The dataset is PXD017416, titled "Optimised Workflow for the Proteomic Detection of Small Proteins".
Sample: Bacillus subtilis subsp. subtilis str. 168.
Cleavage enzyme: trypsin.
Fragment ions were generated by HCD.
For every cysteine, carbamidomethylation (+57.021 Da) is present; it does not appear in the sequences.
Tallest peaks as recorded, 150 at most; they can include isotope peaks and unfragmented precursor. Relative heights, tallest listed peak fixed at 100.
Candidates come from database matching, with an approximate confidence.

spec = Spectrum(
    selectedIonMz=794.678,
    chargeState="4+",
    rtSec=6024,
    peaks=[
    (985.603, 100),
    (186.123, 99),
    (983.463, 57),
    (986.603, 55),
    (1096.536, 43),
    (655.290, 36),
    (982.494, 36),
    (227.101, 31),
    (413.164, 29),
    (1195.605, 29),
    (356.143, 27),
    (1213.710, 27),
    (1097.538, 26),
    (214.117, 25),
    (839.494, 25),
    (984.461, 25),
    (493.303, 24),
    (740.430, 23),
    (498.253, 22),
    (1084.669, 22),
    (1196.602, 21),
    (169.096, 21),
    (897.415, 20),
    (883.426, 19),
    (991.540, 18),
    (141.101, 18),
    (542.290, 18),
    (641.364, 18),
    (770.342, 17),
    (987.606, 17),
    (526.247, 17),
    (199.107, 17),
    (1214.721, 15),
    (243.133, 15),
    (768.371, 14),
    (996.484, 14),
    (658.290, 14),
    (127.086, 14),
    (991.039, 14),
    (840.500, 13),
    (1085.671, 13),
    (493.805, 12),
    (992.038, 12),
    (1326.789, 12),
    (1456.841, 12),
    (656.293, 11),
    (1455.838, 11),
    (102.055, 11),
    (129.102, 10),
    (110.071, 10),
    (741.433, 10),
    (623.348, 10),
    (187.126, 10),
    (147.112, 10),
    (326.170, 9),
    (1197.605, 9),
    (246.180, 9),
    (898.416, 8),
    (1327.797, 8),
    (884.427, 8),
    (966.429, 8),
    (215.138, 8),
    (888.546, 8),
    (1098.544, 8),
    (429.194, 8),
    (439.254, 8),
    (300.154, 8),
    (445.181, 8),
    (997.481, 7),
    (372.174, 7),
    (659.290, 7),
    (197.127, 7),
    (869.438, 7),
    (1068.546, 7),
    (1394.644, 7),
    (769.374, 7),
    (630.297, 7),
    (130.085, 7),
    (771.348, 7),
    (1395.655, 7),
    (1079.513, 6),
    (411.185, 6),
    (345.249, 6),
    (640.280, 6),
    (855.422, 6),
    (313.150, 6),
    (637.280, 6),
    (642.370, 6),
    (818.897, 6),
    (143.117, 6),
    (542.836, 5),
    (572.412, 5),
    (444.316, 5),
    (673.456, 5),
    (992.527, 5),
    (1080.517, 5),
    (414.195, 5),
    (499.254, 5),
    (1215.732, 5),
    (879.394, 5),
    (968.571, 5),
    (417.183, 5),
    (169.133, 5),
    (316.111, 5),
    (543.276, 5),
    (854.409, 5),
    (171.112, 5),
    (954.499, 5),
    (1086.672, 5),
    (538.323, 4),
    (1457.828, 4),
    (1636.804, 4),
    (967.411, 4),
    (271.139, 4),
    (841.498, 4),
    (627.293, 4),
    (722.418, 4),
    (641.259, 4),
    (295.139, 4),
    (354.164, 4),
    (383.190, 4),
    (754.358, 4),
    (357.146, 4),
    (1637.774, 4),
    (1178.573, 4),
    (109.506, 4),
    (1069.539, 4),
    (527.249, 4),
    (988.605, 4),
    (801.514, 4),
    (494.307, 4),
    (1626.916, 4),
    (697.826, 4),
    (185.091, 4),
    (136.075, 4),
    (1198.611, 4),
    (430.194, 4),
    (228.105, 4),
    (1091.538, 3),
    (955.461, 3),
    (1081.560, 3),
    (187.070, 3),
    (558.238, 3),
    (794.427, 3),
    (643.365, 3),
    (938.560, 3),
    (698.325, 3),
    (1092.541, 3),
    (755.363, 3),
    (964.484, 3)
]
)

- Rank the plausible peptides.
  NVGYSHPVEIVPEEGIEIEVPSQTKVVVK
Estimated confidence: 99%
Could also be: none found

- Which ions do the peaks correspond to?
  [(102.055, "imm. E"), (110.071, "imm. H"), (129.102, "y1-H2O"), (130.085, "y1-NH3"), (136.075, "imm. Y"), (143.117, "internal GI-CO"), (147.112, "y1"), (169.133, "internal PV-CO"), (171.112, "internal GI"), (185.091, "internal PS"), (186.123, "a2"), (187.070, "internal EG"), (187.126, "a2 isotope"), (197.127, "internal PV"), (199.107, "internal PE-CO"), (214.117, "b2"), (215.138, "internal EI-CO"), (227.101, "internal PE"), (228.105, "internal PE isotope"), (243.133, "internal EI"), (246.180, "y2"), (271.139, "b3"), (295.139, "internal PSQ-H2O"), (300.154, "internal EGI"), (313.150, "internal PSQ"), (316.111, "internal EEG"), (326.170, "internal PVE"), (345.249, "y3"), (354.164, "internal EIE-H2O"), (356.143, "internal PEE"), (357.146, "internal PEE isotope"), (372.174, "internal EIE"), (413.164, "internal PEEG"), (414.195, "internal PSQT"), (429.194, "internal EEGI"), (430.194, "internal EEGI isotope"), (439.254, "internal PVEI"), (444.316, "y4"), (445.181, "internal GYSH"), (493.303, "y9 2+"), (493.805, "y9 2+ isotope"), (494.307, "y9 2+ 2nd isotope"), (526.247, "internal PEEGI"), (527.249, "internal PEEGI isotope"), (538.323, "internal PVEIV"), (542.290, "internal PSQTK"), (542.836, "y10 2+"), (572.412, "y5"), (630.297, "a6"), (640.280, "b6-H2O"), (641.259, "b6-NH3"), (655.290, "internal PEEGIE"), (656.293, "internal PEEGIE isotope"), (658.290, "b6"), (659.290, "b6 isotope"), (673.456, "y6"), (801.514, "y7"), (854.409, "b8"), (888.546, "y8"), (955.461, "a9"), (966.429, "b9-NH3"), (968.571, "y9-NH3"), (983.463, "b9"), (984.461, "b9 isotope"), (985.603, "y9"), (986.603, "y9 isotope"), (987.606, "y9 2nd isotope"), (988.605, "y9 3rd isotope"), (991.039, "y18 2+"), (991.540, "y18 2+ isotope"), (992.038, "y18 2+ 2nd isotope"), (1068.546, "a10"), (1079.513, "b10-NH3"), (1080.517, "b10-NH3 isotope"), (1084.669, "y10"), (1085.671, "y10 isotope"), (1086.672, "y10 2nd isotope"), (1096.536, "b10"), (1097.538, "b10 isotope"), (1098.544, "b10 2nd isotope"), (1178.573, "b11-NH3"), (1195.605, "b11"), (1196.602, "b11 isotope"), (1197.605, "b11 2nd isotope"), (1198.611, "b11 3rd isotope"), (1213.710, "y11"), (1214.721, "y11 isotope"), (1215.732, "y11 2nd isotope"), (1326.789, "y12"), (1327.797, "y12 isotope"), (1455.838, "y13"), (1456.841, "y13 isotope")]